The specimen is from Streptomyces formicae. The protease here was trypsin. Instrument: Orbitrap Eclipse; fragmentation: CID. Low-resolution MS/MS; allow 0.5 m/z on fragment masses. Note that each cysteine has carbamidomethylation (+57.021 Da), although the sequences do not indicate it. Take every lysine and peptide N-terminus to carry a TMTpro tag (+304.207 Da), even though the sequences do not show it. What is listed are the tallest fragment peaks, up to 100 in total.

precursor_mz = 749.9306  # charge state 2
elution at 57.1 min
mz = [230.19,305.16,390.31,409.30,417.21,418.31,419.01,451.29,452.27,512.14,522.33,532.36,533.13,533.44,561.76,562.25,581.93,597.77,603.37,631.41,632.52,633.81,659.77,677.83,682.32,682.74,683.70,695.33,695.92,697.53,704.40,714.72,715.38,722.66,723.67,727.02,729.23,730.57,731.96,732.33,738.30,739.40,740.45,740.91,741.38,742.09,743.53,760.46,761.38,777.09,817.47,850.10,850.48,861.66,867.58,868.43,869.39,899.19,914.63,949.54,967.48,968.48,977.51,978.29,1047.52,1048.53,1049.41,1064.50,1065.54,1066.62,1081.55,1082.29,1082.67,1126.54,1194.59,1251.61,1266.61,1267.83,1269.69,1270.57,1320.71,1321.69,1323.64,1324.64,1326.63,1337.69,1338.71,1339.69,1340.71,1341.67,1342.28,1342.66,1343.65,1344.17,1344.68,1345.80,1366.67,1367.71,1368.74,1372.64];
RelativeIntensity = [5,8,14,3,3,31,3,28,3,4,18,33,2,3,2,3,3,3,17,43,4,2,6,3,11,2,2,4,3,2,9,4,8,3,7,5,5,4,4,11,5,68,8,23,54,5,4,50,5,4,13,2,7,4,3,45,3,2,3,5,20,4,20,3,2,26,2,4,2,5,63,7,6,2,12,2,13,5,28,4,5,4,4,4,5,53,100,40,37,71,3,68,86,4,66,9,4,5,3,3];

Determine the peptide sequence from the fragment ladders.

From precursor m/z 749.9306 and charge 2+, the neutral mass comes to 1497.847 Da.

y series read C-terminus first; origin at water plus a proton (19.018):
y1 451.29: +432.27 = K(+304.21)
y2 522.33: +71.04 = A
y3 682.32: +159.99 = C(+57.02)
y4 739.40: +57.08 = G
y5 868.43: +129.03 = E
y6 967.48: +99.05 = V
y7 1081.55: +114.07 = N
Gap between the last y ion and the whole peptide (MH+): 417.30 = L/I with the terminal +304.21

b series, read from the N-terminus, starting from a proton (1.007):
b1 418.31: +417.30 = L/I with the terminal +304.21
b2 532.36: +114.05 = N
b3 631.41: +99.05 = V
b4 760.46: +129.05 = E
b5 817.47: +57.01 = G
b6 977.51: +160.04 = C(+57.02)
b7 1048.53: +71.02 = A
What remains between the final b ion and the whole peptide (MH+, less water)? 432.31 = K(+304.21)

This spectrum was matched to LNVEGCAK, which has a computed mass of 1497.847 Da. The masses do not tell L from I, so that choice is not read from the ladders.

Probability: 0.99
Explained peaks: 390.31 -> a1, 418.31 -> b1, 451.29 -> y1, 452.27 -> y1 13C, 522.33 -> y2, 532.36 -> b2, 603.37 -> a3, 631.41 -> b3, 632.52 -> b3 13C, 682.32 -> y3, 739.40 -> y4, 740.45 -> y4 13C, 741.38 -> precursor-H2O++, 760.46 -> b4, 761.38 -> b4 13C, 817.47 -> b5, 850.48 -> y5-H2O, 868.43 -> y5, 869.39 -> y5 13C, 967.48 -> y6, 968.48 -> y6 13C, 977.51 -> b6, 1048.53 -> b7, 1049.41 -> b7 13C, 1064.50 -> y7-NH3, 1065.54 -> y7-NH3 13C, 1081.55 -> y7